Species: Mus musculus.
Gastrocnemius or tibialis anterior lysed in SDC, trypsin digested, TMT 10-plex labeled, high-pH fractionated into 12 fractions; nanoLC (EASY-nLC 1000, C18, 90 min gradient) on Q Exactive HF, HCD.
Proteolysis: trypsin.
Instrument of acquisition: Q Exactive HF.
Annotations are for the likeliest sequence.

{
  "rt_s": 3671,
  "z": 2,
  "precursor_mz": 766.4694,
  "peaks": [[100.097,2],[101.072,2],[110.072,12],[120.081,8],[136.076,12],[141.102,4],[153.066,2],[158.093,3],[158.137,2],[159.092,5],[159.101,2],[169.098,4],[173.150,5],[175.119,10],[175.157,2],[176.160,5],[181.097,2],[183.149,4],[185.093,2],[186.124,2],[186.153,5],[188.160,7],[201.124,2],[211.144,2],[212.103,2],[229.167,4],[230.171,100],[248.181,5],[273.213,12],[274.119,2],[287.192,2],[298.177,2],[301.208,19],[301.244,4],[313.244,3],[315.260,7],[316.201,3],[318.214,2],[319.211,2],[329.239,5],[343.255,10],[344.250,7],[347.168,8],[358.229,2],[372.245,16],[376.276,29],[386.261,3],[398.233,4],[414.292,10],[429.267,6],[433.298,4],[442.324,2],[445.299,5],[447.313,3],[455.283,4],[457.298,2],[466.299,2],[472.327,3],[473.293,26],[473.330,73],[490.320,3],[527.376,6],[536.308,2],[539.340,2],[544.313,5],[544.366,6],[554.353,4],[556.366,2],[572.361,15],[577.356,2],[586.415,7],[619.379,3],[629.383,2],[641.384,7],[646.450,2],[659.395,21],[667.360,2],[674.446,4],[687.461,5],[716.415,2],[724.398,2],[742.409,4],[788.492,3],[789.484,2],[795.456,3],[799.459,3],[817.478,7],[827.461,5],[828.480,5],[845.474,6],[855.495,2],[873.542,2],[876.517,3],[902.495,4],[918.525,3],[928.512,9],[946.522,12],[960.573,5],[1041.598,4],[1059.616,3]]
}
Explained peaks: 376.276 y1 +K[TMT6plex], 473.330 y2 +P, 586.415 y3 +L, 687.461 y4 +T, 873.542 y5 +W, 960.573 y6 +S, 301.208 b1 +[TMT6plex]-A, 372.245 b2 +A, 473.293 b3 +T, 572.361 b4 +V, 659.395 b5 +S, 845.474 b6 +W, 946.522 b7 +T, 455.283 b3-H2O, 554.353 b4-H2O, 641.384 b5-H2O, 827.461 b6-H2O, 928.512 b7-H2O, 1041.598 b8-H2O, 273.213 a1, 344.250 a2, 445.299 a3, 544.366 a4, 817.478 a6, 918.525 a7, 183.149 internal-LP-CO, 201.124 internal-TV, 211.144 internal-LP, 274.119 internal-SW, 159.092 imm. W, 230.171 cleaved tag
Sequence: [TMT6plex]-AATVSWTLPK[TMT6plex]
Probability correct: 99%
Next best: -
Backbone bonds with an ion: 9 of 9 | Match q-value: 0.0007 | Taxon: Mus musculus | Peptide ends: one end was not made by the enzyme